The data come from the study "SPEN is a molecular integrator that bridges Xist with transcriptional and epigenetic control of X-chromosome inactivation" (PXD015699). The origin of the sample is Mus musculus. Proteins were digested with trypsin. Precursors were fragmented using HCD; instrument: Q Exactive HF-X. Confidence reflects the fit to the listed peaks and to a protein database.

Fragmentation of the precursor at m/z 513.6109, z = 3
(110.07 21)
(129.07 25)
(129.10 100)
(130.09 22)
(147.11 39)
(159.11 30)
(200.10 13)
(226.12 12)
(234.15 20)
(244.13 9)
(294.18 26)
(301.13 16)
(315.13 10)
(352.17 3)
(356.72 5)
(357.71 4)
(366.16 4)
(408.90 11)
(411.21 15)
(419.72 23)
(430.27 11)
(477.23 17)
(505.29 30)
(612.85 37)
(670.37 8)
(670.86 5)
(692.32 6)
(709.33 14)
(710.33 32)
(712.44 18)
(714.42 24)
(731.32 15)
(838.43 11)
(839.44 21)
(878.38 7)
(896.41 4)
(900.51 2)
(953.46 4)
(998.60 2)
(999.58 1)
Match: AGADPESKAPGKPVSK, probability 0.99
Modifications: none; Share of listed intensity explained: 47%; Backbone bonds with an ion: 8 of 15; Protein match: RNA exonuclease 1 homolog (Rexo1, Q7TT28); Observed mass: 1537.811 Da; Order not fixed by the main ion series: A1-G2, P5-E6, S7-A9, P10-K12, P13-V14
Annotated peaks: b2 = 129.07, y1-H2O = 129.10, y1-NH3 = 130.09, y1 = 147.11, b3 = 200.10, int APG = 226.12, y2 = 234.15, b4 = 315.13, y7++ = 356.72, y4 = 430.27, y12++ = 612.85, y13++ = 670.37, y7 = 712.44, y10 = 998.60